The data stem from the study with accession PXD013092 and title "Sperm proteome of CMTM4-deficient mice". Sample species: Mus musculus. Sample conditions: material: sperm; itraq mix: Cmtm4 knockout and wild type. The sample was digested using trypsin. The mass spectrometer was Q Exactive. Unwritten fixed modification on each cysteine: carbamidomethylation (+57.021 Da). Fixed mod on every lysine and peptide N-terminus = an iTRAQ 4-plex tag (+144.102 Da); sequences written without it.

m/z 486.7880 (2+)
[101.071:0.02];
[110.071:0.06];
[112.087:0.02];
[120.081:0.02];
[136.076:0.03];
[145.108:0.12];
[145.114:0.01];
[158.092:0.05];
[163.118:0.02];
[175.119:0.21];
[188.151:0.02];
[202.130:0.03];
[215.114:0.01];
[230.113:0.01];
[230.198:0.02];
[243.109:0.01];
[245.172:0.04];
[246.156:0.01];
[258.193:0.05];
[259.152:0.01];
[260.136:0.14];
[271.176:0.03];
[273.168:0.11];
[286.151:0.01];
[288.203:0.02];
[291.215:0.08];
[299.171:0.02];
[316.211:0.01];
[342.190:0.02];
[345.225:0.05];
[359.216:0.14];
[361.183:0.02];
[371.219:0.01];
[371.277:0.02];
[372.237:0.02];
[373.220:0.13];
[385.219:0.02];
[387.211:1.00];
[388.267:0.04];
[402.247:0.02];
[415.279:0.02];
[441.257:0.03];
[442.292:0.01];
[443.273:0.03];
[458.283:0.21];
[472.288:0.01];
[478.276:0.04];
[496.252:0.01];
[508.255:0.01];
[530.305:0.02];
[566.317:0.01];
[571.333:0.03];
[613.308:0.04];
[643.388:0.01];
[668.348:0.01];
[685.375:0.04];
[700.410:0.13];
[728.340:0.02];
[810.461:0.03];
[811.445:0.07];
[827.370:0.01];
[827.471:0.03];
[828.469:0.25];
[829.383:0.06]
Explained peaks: 101.071 imm Q; 112.087 imm R-NH3; 145.108 tag ion; 158.092 y1-NH3; 175.119 y1; 245.172 a1; 271.176 y2-NH3; 273.168 b1; 288.203 y2; 299.171 int. GLQ; 385.219 y3-NH3; 402.247 y3; 415.279 a3; 443.273 b3; 478.276 precursor-NH3^2; 530.305 y4; 571.333 b4; 643.388 y5; 668.348 b5-NH3; 685.375 b5; 700.410 y6
Top hit: QGLQNLR - confident, 99%
Molecular formula: C38[13C]3H73N14[15N]O12
Monoisotopic mass: 971.5634 Da
Bonds covered: 6 of 6
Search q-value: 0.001
Source protein: Syntaxin-4 (Stx4, P70452)
Observed mass: 971.561 Da